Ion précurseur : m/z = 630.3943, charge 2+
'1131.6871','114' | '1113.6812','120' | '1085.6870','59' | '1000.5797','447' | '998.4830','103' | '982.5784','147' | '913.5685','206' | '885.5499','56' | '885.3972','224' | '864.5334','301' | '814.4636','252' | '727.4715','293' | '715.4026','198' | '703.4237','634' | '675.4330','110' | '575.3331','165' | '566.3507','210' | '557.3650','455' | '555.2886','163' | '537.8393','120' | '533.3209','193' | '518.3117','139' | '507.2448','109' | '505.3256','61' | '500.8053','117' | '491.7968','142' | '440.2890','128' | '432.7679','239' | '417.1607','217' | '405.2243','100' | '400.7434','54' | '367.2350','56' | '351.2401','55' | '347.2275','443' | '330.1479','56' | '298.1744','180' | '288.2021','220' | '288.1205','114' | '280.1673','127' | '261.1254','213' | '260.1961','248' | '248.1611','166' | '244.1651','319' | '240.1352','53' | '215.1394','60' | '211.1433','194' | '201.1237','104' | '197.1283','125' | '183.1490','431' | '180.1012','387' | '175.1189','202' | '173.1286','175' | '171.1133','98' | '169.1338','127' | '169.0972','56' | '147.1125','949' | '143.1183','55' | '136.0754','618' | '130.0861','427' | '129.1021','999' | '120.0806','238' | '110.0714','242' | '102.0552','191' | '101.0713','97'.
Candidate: KGPLHGIPISLK (99%)
Mass error: -1.7 ppm | Intensity explained: 65% | Bond coverage: 9 of 11
Assigned peaks:
'1131.6871','114' [y11] | '1113.6812','120' [b11] | '1085.6870','59' [a11] | '1000.5797','447' [b10] | '998.4830','103' [unknown] | '982.5784','147' [b10-H2O] | '913.5685','206' [b9] | '885.5499','56' [unknown] | '885.3972','224' [unknown] | '864.5334','301' [y8] | '814.4636','252' [unknown] | '727.4715','293' [y7] | '715.4026','198' [unknown] | '703.4237','634' [b7] | '675.4330','110' [a7] | '575.3331','165' [unknown] | '566.3507','210' [y11²⁺] | '557.3650','455' [y5] | '555.2886','163' [unknown] | '537.8393','120' [y10²⁺] | '533.3209','193' [b5] | '518.3117','139' [int(PLHGI)] | '507.2448','109' [unknown] | '505.3256','61' [a5] | '500.8053','117' [b10²⁺] | '491.7968','142' [b10-H2O²⁺] | '440.2890','128' [unknown] | '432.7679','239' [y8²⁺] | '417.1607','217' [unknown] | '405.2243','100' [int(GPLH)] | '400.7434','54' [b8²⁺] | '367.2350','56' [unknown] | '351.2401','55' [unknown] | '347.2275','443' [y3] | '330.1479','56' [unknown] | '298.1744','180' [int(PIS)] | '288.2021','220' [unknown] | '288.1205','114' [unknown] | '280.1673','127' [int(PIS-H2O)] | '261.1254','213' [unknown] | '260.1961','248' [y2] | '248.1611','166' [unknown] | '244.1651','319' [unknown] | '240.1352','53' [unknown] | '215.1394','60' [unknown] | '211.1433','194' [int(PL)] | '201.1237','104' [int(IS)] | '197.1283','125' [unknown] | '183.1490','431' [int(PL-CO)] | '180.1012','387' [unknown] | '175.1189','202' [unknown] | '173.1286','175' [int(IS-CO)] | '171.1133','98' [int(GI)] | '169.1338','127' [unknown] | '169.0972','56' [b2-NH3] | '147.1125','949' [y1] | '143.1183','55' [int(GI-CO)] | '136.0754','618' [unknown] | '130.0861','427' [y1-NH3] | '129.1021','999' [y1-H2O] | '120.0806','238' [unknown] | '110.0714','242' [imm H] | '102.0552','191' [unknown] | '101.0713','97' [unknown].

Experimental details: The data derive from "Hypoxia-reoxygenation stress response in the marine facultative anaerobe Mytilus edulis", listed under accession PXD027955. Species: Mytilus edulis. Experimental condition: material: digestive gland mitochondria; extract: phosphoprotein enrichment; treatment: hypoxia-reoxygenation (10 min anoxia, 15 min reoxygenation). Digestion protease: trypsin. Measured on Q Exactive.